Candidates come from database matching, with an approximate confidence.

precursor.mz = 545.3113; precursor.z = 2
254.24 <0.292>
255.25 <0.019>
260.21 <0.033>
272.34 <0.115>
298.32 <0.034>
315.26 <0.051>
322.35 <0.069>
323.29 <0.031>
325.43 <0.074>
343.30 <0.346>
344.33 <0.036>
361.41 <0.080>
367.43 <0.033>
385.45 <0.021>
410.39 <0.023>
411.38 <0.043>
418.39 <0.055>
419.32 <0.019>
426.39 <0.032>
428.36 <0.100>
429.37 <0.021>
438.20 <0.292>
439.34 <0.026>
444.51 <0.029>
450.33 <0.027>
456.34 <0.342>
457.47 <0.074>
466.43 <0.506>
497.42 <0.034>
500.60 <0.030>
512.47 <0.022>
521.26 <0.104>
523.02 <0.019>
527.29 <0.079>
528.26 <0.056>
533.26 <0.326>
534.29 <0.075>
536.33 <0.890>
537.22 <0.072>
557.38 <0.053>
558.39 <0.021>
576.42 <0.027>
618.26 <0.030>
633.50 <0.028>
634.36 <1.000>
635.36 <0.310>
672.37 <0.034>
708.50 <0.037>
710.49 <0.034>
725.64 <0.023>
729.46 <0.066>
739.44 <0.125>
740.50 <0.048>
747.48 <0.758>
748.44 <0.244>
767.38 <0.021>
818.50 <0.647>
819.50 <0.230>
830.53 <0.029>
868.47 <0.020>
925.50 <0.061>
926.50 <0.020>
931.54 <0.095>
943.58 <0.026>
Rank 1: ASIAITN[+0.9840]GTIK
Reliability: 99%
Could also be: none
Chemical formula: C47H84N12O17
Monoisotopic mass: 1088.6077 Da
Precursor error: +0.3 ppm
Neutral mass: 1088.608 Da
Residues whose order the peaks leave open: A1-S2
Marked peaks: y2 at 260.21, y3 at 361.41, y4 at 418.39, y5 at 533.26, y6 at 634.36, y7 at 747.48, y8 at 818.50, y9 at 931.54, y9^2+ at 466.43, b3 at 272.34, b4 at 343.30, b5 at 456.34, b6 at 557.38, b7 at 672.37, b9 at 830.53, b10 at 943.58, b3-H2O at 254.24, b5-H2O at 438.20, b10-H2O at 925.50, a4 at 315.26, a5 at 428.36, p-H2O^2+ at 536.33, y4 isotope at 419.32, b5-H2O isotope at 439.34, b5 isotope at 457.47, y5 isotope at 534.29, b6 isotope at 558.39, y6 isotope at 635.36, y7 isotope at 748.44, y8 isotope at 819.50

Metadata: Species in the dataset: Bathymodiolus thermophilus and Bathymodiolus azoricus. Sample details: material: gill tissue. The proteins underwent trypsin digestion. Fragment tolerance: 0.5 m/z.